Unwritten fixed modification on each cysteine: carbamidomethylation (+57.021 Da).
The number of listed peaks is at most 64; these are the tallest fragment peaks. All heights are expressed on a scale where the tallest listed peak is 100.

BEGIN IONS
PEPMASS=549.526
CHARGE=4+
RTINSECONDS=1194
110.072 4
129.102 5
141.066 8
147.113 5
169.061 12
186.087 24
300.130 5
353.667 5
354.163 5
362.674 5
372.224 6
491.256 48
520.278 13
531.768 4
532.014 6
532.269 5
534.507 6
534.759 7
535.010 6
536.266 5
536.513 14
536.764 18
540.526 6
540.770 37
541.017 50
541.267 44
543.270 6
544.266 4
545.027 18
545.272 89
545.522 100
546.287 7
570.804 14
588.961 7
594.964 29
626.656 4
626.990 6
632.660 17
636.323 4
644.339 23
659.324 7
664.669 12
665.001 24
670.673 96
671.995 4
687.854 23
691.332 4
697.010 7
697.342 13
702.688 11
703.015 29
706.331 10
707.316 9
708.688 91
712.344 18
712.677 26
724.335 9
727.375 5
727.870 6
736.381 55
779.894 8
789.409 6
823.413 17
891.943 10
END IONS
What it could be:
  ANNIHSSPSFTHLDKSSPQK: secure
Share of listed intensity explained: 67%
Measured neutral mass: 2194.075 Da
Order not fixed by the main ion series: H12-L13, D14-K15, P18-Q19
What each peak is:
  147.113 y_1
  372.224 y_3
  546.287 y_5
  789.409 y_7
  520.278 y_9++
  570.804 y_10++
  644.339 y_11++
  687.854 y_12++
  736.381 y_13++
  491.256 y_13+++
  779.894 y_14++
  823.413 y_15++
  891.943 y_16++
  594.964 y_16+++
  632.660 y_17+++
  670.673 y_18+++
  708.688 y_19+++
  531.768 y_19++++
  186.087 b_2
  300.130 b_3
  724.335 b_7
  362.674 b_7++
  129.102 y_1-H2O
  727.375 y_13-H2O++
  727.870 y_13-NH3++
  169.061 b_2-NH3
  706.331 b_7-H2O
  707.316 b_7-NH3
  353.667 b_7-H2O++
  354.163 b_7-NH3++
  545.027 precursor-H2O++++
  545.272 precursor-NH3++++
  110.072 H immonium
  532.014 y_19++++ isotope
  532.269 y_19++++ 2nd isotope
  545.522 precursor-NH3++++ isotope

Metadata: Fragmentation used: HCD. These are synthetic peptides, not a digest.